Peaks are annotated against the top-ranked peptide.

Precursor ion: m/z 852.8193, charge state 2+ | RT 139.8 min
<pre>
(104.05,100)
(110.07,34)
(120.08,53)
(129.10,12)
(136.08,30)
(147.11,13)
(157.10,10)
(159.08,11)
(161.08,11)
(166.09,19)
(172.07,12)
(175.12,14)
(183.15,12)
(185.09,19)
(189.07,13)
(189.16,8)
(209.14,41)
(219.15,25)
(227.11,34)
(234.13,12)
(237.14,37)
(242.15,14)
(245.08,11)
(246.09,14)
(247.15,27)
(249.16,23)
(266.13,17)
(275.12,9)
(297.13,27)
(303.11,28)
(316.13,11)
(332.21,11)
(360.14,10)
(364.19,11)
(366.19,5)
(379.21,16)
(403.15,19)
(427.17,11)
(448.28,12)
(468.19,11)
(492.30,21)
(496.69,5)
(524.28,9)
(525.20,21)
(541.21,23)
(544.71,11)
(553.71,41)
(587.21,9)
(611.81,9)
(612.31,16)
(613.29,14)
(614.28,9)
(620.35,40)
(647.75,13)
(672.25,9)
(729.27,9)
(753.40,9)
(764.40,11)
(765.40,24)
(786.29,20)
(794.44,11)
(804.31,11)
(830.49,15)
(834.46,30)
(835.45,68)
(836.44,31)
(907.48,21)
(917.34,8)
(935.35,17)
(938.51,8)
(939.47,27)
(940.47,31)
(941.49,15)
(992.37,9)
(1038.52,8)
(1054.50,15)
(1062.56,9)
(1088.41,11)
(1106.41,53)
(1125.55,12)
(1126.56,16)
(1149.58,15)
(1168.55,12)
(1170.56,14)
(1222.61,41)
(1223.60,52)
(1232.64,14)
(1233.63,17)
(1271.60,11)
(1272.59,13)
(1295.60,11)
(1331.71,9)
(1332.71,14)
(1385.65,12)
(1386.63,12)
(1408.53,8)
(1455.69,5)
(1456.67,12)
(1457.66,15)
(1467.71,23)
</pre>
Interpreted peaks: Imm-M 104.05, b13 1106.41, Imm-F 120.08, internal GGMG 303.11, y2 297.13, b6-H2O 541.21, b9-H2O 786.29, y1 166.09, b10 935.35, internal GGM 246.09, internal GGG 172.07, b9 804.31, b13-H2O 1088.41, y5 468.19, internal PAM[+15.9949] 316.13, b4-H2O 427.17, b7-H2O 672.25, b8-H2O 729.27, b11 992.37, b17 1408.53, b10-H2O 917.34
Top hit: EPAM[+15.9949]GGMGGMGGGMGGGMF (probable)
Precursor mass error: +0.4 ppm | Explained intensity: 25% | Measured neutral mass: 1703.624 Da | Residues whose order the peaks leave open: E1-G9

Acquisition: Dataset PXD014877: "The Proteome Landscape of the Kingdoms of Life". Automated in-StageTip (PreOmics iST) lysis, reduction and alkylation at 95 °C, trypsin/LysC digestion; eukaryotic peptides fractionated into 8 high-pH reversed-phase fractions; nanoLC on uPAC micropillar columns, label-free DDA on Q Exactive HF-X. Conditions of this sample: organism: Gallus gallus; fraction: high-pH fraction 7. Digest: trypsin. Fragmentation technique: HCD.